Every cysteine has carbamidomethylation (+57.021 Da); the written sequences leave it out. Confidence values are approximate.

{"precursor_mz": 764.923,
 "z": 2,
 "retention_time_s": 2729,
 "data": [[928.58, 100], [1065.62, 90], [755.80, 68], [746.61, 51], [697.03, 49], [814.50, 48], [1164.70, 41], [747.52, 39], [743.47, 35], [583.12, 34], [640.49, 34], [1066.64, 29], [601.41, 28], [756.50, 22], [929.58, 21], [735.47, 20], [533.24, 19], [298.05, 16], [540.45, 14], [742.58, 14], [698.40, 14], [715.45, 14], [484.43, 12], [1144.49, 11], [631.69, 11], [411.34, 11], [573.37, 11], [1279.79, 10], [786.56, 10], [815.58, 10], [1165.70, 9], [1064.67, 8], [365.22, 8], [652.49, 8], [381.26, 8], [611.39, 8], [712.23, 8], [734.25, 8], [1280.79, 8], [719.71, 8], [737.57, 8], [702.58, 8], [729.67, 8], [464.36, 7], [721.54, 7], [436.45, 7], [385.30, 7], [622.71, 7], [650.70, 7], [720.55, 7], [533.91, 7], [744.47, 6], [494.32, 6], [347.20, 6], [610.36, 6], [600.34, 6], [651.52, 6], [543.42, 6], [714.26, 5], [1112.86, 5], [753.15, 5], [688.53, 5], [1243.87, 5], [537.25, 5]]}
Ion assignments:
385.30 y3
484.43 y4
743.47 y6
814.50 y7
928.58 y8
1065.62 y9
533.24 y9^2
1164.70 y10
583.12 y10^2
1279.79 y11
640.49 y11^2
697.03 y12^2
365.22 b3
464.36 b4
601.41 b5
715.45 b6
786.56 b7
1243.87 b11
347.20 b3-H2O
698.40 b6-NH3
436.45 a4
573.37 a5
755.80 precursor-H2O^2
744.47 y6 13C
815.58 y7 13C
929.58 y8 13C
1066.64 y9 13C
1165.70 y10 13C
1280.79 y11 13C
Sequences that fit:
  K[+8.0142]LDVHNACVVVTR[+10.0083] (high)
Mods: a heavy SILAC label on K1 and a heavy SILAC label on R13; Molecular formula: C52[13C]12H111N15[15N]6O19S; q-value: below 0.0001; From protein: Uncharacterized protein (NWMN_0717, A0A0H3KF48); Position in protein: 88-100; Measured neutral mass: 1527.831 Da

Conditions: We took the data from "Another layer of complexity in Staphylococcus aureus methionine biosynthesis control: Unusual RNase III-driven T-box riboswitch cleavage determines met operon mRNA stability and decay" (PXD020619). The sample was sourced from Staphylococcus aureus subsp. aureus str. Newman. Digestion: trypsin. Precursor fragmentation: CID. Fragments were measured at unit resolution, so match them within 0.5 m/z.